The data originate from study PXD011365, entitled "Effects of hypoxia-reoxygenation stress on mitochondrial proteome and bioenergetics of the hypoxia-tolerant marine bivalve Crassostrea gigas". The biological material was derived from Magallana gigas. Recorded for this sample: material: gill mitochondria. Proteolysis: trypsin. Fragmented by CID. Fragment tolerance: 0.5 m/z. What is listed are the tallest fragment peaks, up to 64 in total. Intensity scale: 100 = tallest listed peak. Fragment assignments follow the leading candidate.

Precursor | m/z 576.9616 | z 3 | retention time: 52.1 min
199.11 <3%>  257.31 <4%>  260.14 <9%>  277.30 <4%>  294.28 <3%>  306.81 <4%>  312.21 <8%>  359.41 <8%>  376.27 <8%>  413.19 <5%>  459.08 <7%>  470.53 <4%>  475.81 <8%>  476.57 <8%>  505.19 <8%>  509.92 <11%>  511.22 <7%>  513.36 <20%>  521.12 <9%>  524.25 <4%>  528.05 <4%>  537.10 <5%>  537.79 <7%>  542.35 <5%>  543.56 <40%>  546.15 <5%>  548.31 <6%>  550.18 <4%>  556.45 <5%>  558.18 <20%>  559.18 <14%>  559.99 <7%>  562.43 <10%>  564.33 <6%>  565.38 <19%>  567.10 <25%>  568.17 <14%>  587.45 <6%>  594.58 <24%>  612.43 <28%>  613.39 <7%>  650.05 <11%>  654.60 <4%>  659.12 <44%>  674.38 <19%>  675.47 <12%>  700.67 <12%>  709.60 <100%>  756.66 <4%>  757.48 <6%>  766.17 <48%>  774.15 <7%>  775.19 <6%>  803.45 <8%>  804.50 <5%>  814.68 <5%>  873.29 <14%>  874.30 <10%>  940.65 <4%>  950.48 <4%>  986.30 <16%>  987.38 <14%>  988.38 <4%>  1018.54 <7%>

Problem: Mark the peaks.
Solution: 709.60 -> y12 2+ | 766.17 -> y13 2+ | 659.12 -> y11 2+ | 543.56 -> y14 3+ | 612.43 -> y5 | 594.58 -> y10 2+ | 513.36 -> y4 | 650.05 -> y11-H2O 2+ | 509.92 -> b9 2+ | 521.12 -> y9 2+ | 376.27 -> y3 | 312.21 -> b3 | 1018.54 -> b9 | 613.39 -> y5 iso1 | 542.35 -> b5 | 814.68 -> y14 2+ | 470.53 -> y8 2+ | 524.25 -> b5-H2O | 199.11 -> b2 | 294.28 -> b3-H2O

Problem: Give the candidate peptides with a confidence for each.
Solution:
* TPITEFTNNVVHSNR	0.99

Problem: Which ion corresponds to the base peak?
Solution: The signal at m/z 709.60 corresponds to y12 2+, namely the last 12 residues (TEFTNNVVHSNR), charge 2+.

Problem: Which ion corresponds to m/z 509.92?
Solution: Peak m/z 509.92 -> b9 2+: the first 9 residues (TPITEFTNN), charge 2+.

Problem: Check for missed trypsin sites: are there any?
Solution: No missed sites.